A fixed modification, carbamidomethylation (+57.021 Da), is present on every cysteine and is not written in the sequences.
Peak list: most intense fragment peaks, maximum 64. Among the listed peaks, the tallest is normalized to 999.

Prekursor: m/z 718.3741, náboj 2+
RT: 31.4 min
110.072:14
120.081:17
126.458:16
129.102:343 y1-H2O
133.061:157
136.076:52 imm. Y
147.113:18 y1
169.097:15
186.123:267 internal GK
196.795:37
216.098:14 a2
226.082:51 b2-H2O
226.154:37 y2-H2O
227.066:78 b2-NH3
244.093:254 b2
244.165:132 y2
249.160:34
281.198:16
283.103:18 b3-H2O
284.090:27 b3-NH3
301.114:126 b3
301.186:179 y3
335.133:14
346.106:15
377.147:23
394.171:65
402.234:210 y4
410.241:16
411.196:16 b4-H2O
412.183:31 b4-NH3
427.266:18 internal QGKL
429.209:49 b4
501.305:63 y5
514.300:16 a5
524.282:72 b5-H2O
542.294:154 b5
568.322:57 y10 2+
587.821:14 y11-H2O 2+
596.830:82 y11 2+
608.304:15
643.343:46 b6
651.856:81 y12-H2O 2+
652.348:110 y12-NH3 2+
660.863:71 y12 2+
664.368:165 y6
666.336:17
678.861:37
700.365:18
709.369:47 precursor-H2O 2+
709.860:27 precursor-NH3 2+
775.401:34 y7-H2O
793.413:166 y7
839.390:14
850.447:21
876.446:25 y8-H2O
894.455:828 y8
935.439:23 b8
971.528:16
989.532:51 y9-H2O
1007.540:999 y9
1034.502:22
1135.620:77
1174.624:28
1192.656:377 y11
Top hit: DQGKLTEYVTGPK, 99%
PTMs: none; Molecular formula: C63H102N16O22; Calculated monoisotopic mass: 1434.7355 Da; Mass error: -1.3 ppm; Intensity explained: 89%; Backbone bonds with an ion: 12 of 12; From protein: CENP-V/GFA domain-containing protein (SMACR_01804, A0A8S9A3H4); Protein positions: 73-85; Species: Sordaria macrospora; Stretches of unproven order: none

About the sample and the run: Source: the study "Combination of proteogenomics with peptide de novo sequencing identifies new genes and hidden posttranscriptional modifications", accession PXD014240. This one is from Sordaria macrospora. Conditions of this sample: strain: R19027 (wild type); genotype: wild type; genome: PRJNA391581; material: mycelium; time: 7 days; medium: BMM liquid medium; method: trypsin digestion, pH 8. The peptides result from digestion with trypsin.